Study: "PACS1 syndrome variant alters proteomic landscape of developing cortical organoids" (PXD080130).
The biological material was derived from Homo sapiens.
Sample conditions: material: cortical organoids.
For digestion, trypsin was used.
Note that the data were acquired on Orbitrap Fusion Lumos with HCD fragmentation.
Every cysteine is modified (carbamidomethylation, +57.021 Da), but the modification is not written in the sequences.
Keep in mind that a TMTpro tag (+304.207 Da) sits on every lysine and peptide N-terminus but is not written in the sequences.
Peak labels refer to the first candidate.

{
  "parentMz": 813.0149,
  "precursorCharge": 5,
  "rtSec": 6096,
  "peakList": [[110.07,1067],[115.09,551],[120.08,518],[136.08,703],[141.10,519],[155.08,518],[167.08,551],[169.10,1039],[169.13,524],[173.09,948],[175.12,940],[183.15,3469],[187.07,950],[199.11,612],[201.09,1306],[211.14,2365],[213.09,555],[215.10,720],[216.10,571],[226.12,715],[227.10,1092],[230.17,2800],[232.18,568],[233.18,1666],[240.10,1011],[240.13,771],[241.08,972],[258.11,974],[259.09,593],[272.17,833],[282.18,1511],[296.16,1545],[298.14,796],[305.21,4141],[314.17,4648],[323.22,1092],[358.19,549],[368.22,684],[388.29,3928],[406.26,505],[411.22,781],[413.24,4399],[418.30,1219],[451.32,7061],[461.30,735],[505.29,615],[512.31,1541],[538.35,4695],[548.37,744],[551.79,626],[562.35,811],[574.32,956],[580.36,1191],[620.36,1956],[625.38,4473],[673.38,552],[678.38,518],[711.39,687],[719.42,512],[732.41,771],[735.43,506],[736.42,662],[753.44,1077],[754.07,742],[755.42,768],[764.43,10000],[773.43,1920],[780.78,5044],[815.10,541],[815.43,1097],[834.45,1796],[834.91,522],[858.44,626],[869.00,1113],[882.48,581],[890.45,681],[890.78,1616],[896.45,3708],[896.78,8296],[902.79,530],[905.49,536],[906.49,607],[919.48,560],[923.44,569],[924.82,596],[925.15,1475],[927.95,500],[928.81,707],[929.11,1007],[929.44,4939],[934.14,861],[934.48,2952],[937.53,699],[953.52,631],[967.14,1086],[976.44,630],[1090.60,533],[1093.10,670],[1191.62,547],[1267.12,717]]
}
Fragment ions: 451.32 (y1), 538.35 (y2), 625.38 (y3), 753.44 (y4), 882.48 (y5), 953.52 (y6), 418.30 (b1), 620.36 (b3), 719.42 (b4), 834.45 (b5), 905.49 (b6), 1191.62 (b9), 869.00 (b11²⁺), 937.53 (b12²⁺), 711.39 (b14³⁺), 754.07 (b15³⁺), 929.11 (b19³⁺), 735.43 (y4-H2O), 736.42 (y4-NH3), 368.22 (y4-H2O²⁺), 282.18 (int(PIA)), 296.16 (int(IAE-H2O)), 314.17 (int(IAE)), 411.22 (int(PIAE)), 110.07 (imm(H)), 305.21 (intact tag), 906.49 (b6+i)
Sequence: LSDVDANTAIKHEEQS(+79.97)NEDIPIAEQSSK
Confidence in the match: very likely, 90%
Lower-ranked matches: LSDVDANT(+79.97)AIKHEEQSNEDIPIAEQSSK (long shot, 10%)
Too few site-determining ions to place the modification firmly.
Mods: phosphorylation on S16 | Monoisotopic mass: 4060.0460 Da | Precursor mass error: -1.9 ppm | Matched intensity: 31% | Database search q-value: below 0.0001 | Neutral mass: 4060.038 Da